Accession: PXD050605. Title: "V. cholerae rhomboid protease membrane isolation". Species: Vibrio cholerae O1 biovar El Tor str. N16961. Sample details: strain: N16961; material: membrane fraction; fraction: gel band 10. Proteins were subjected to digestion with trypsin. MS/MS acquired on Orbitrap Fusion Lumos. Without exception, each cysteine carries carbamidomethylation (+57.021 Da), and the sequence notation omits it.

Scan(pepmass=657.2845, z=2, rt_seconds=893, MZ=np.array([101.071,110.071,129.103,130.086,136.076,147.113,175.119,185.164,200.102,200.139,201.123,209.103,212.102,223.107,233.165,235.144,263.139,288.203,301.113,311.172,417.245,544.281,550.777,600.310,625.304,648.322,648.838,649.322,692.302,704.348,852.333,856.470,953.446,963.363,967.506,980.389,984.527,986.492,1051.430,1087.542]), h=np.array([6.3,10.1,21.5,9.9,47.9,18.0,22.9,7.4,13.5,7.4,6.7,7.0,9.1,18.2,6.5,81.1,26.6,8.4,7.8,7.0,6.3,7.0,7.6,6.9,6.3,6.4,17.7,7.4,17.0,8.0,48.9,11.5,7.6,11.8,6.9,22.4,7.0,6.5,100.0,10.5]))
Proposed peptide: YVAQCCDELR
Conf.: confident, 99%
Other contenders: none
Modifications: only the fixed ones | Chemical formula: C53H84N16O19S2 | Calculated mass: 1312.5540 Da | Precursor mass error: +0.3 ppm | Backbone bonds with an ion: 7 of 9 | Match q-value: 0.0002 | From protein: Glutamine amidotransferase type-2 domain-containing protein (VC_2229, Q9KPY3) | Location: 158-167 | Neutral mass: 1312.554 Da
Fragment annotation: 101.071 [imm(Q)], 136.076 [imm(Y)], 175.119 [y1], 200.102 [int(AQ)], 235.144 [a2], 263.139 [b2], 288.203 [y2], 417.245 [y3], 692.302 [y5], 852.333 [y6], 963.363 [y7-17], 980.389 [y7], 1051.430 [y8]